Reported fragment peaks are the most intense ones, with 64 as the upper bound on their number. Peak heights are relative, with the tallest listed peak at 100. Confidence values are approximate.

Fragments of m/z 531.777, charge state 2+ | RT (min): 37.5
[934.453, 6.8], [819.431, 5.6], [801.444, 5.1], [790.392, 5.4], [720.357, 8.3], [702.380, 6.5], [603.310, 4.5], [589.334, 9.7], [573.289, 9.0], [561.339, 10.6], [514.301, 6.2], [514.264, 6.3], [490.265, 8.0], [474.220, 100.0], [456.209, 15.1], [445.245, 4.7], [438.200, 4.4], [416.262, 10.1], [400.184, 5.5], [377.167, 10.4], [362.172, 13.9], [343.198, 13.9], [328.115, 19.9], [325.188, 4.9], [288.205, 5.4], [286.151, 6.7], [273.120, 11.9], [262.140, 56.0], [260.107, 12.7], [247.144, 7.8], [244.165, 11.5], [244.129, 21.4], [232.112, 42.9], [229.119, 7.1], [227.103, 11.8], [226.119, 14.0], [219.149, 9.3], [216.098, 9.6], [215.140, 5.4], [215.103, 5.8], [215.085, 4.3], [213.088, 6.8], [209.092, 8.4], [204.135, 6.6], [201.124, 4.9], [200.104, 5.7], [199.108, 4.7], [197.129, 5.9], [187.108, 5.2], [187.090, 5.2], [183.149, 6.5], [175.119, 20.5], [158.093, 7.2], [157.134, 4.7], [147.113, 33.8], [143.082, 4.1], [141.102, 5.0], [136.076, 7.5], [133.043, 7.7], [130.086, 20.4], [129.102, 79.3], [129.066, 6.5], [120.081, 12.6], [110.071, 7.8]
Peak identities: y4+ at 474.220 | y1-H2O+ at 129.102 | y2+ at 262.140 | y1+ at 147.113 | b2+ at 244.129 | y1-NH3+ at 130.086 | internal-PDD at 328.115 | y4-H2O+ at 456.209 | b2-H2O+ at 226.119 | internal-DVF at 362.172 | b3+ at 343.198 | F immonium at 120.081 | b2-NH3+ at 227.103 | a5+ at 561.339 | y3+ at 377.167 | b5+ at 589.334 | internal-VF-CO at 219.149 | y5+ at 573.289 | y6+ at 720.357 | b4+ at 490.265 | internal-VF at 247.144 | y8+ at 934.453 | internal-PD at 213.088 | internal-VP at 197.129 | internal-DV at 215.103 | y7+ at 819.431 | internal-DV-CO at 187.108 | b3-H2O+ at 325.188
Peptide call: KDVFVPDDK
Chance of being right: 0.99
Alternative assignments: none found
Backbone bonds with an ion: 8 of 8
Source protein: Myosin-7 (MYH7, P12883)
Position in protein: 35-43
Species: Homo sapiens
Neutral mass: 1061.539 Da
Residues the ladder does not order: none

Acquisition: Biological source: Homo sapiens. Sample conditions: clinical group: histologically normal; time: adult; material: heart; extract: basic reversed-phase peptide fractionation; method: basic reversed-phase fractionation, LTQ Orbitrap Elite; fraction: 06. The protease used was trypsin. Fragmentation = HCD.